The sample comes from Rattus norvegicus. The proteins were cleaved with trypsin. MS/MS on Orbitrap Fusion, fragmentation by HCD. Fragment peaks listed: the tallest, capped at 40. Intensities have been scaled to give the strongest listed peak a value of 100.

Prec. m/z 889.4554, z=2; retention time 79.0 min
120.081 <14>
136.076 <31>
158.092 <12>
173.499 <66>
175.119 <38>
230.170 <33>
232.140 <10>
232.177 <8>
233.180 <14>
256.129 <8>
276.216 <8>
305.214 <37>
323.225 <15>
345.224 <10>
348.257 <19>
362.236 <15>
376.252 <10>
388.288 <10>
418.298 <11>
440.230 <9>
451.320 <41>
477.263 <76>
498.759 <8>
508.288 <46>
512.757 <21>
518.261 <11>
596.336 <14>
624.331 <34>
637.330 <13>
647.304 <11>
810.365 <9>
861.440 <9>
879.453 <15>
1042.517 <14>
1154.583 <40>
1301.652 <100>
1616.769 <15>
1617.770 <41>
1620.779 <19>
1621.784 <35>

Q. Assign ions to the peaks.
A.
1301.652 y11
477.263 b2
508.288 y4
1154.583 y10
175.119 y1
305.214 cleaved tag
624.331 b3
136.076 Imm-Y
362.236 b1
879.453 b6
1042.517 b7
120.081 Imm-F
596.336 a3
637.330 y5
158.092 y1-NH3
518.261 int. PGTYV
647.304 int. PGTYVE
232.140 y2
345.224 y3
861.440 b6-H2O
256.129 int. PGT

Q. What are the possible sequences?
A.
1. [+304.2071]-GDFPGTYVEYIGR: confident, 99%

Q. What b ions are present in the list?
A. b1, b2, b3, b6 and b7.

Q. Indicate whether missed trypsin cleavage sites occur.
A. There are none.

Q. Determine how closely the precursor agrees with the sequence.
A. The calculated m/z equals 889.4576; accordingly, the error equals -2.5 ppm.